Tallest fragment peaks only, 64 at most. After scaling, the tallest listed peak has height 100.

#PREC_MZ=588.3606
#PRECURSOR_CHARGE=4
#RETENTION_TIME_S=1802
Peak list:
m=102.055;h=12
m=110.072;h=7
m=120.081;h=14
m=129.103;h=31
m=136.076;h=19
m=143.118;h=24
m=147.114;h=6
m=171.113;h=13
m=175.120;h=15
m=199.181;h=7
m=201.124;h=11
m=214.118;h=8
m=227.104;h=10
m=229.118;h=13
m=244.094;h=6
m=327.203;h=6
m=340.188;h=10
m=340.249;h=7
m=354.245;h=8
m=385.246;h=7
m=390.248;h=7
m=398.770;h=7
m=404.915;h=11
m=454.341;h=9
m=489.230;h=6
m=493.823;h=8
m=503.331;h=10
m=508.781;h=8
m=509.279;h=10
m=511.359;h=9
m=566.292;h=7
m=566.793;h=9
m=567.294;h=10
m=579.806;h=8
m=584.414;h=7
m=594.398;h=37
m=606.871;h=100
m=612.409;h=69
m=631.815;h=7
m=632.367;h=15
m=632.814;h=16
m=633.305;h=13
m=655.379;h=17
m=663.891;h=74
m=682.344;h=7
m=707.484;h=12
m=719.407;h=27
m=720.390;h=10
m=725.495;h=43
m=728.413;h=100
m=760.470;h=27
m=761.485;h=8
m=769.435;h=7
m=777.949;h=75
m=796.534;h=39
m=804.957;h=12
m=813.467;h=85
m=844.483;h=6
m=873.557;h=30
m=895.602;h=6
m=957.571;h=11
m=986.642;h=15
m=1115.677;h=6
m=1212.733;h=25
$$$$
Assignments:
  175.12 y1
  390.25 y3
  503.33 y4
  632.37 y5
  760.47 y6
  873.56 y7
  986.64 y8
  493.82 y8(2+)
  1115.68 y9
  1212.73 y10
  606.87 y10(2+)
  404.92 y10(3+)
  663.89 y11(2+)
  728.41 y12(2+)
  777.95 y13(2+)
  813.47 y14(2+)
  454.34 b4
  511.36 b5
  612.41 b6
  725.50 b7
  796.53 b8
  398.77 b8(2+)
  895.60 b9
  655.38 y11-17(2+)
  719.41 y12-18(2+)
  769.44 y13-17(2+)
  804.96 y14-17(2+)
  594.40 b6-18
  707.48 b7-18
  354.25 b7-18(2+)
  584.41 a6
  143.12 internal-IG-28
  171.11 internal-IG
  201.12 internal-LS
  227.10 internal-PE
  229.12 internal-VE
  244.09 internal-EN
  340.19 internal-PEI
  385.25 internal-IIGT
  102.06 imm. E
First choice: KVIIGTIAVENPEIIKELSKR
Estimated confidence: very strong
Elemental formula: C106H188N28O31
Monoisotopic mass: 2349.3995 Da
Error: +5.8 ppm
Matched intensity: 81%
Taxon: Methanococcus maripaludis
Observed mass: 2349.413 Da

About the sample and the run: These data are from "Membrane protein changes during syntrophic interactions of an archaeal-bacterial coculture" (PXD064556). Species in the dataset: Nitratidesulfovibrio vulgaris str. Hildenborough and Methanococcus maripaludis S2. Recorded for this sample: treatment: monoculture; material: whole cells; medium: CCMA medium, anaerobic, 37 °C; time: stationary phase. Digestion was done with trypsin. Fragmentation by HCD; spectra measured on Orbitrap Exploris 480.